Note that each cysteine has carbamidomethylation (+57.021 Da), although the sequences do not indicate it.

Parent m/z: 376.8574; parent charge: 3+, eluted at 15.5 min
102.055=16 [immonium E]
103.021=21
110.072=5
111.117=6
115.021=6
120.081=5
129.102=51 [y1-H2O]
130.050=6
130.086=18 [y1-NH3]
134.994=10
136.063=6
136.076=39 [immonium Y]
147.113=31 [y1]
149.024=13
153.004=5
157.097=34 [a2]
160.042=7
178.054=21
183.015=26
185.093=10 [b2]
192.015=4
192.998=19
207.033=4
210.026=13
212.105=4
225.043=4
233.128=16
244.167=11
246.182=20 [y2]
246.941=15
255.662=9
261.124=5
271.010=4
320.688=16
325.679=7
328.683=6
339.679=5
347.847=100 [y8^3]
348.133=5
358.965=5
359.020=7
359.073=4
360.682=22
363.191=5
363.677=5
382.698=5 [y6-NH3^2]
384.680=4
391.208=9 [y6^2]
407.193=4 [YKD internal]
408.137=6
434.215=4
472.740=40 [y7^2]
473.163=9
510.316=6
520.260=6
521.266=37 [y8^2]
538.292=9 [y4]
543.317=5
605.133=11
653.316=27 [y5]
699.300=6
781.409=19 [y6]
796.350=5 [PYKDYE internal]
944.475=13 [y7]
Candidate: SPYKDYEVK (confidence 99%)
Mods: none; Molecular formula: C52H77N11O17; Precursor mass error: +0.4 ppm; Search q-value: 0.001; Protein: Retinoic acid-induced protein 3 (GPRC5A, Q8NFJ5)

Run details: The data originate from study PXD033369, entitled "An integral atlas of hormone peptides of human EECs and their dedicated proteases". This sample is of Homo sapiens origin. Lysates: urea lysis, methanol/chloroform peptide extraction; supernatants acidified. Reduction/alkylation, Oasis HLB SPE. Nano-LC C18 (Poroshell 50 cm), 95 min gradient, Orbitrap Exploris 480 DDA, stepped HCD. The sample: genotype: PCSK1 and PCSK2 double knockout. Digestion protease: trypsin. What were the spectra measured on? Orbitrap Exploris 480.